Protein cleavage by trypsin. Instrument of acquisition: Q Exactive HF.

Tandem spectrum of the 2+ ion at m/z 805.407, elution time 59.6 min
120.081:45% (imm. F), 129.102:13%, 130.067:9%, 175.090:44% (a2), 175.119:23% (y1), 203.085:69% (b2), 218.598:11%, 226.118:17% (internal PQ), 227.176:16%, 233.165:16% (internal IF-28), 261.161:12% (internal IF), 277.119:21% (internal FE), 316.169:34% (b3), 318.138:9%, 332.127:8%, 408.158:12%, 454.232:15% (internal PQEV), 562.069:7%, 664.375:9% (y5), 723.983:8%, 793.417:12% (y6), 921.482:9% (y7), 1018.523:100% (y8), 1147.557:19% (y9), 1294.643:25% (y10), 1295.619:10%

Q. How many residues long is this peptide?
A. Its length is 13 residues.

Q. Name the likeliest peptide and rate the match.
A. MAIFEPQEVQYVR
Confidence: very strong
Close rivals: nothing close

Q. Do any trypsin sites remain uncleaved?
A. None.